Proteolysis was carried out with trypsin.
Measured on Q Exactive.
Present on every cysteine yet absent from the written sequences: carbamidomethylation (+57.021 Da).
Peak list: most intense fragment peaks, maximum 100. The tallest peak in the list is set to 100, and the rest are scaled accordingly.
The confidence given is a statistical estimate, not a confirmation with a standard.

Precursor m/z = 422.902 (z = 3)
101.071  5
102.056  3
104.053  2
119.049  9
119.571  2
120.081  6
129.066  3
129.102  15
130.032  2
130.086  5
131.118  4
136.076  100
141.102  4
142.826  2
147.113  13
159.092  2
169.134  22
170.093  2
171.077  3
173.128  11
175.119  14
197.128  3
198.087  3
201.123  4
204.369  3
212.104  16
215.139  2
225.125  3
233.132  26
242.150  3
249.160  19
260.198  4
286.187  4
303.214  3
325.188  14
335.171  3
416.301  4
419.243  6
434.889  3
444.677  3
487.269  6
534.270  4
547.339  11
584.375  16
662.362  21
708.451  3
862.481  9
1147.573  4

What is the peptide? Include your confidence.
{"YLQSLDMLRK": 0.99}

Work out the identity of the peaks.
- 147.113: y1
- 303.214: y2
- 416.301: y3
- 547.339: y4
- 662.362: y5
- 862.481: y7
- 129.102: y1-H2O
- 130.086: y1-NH3
- 286.187: y2-NH3
- 249.160: a2
- 173.128: int(SL-CO)
- 201.123: int(SL)
- 242.150: int(LQ)
- 101.071: imm Q
- 104.053: imm M
- 136.076: imm Y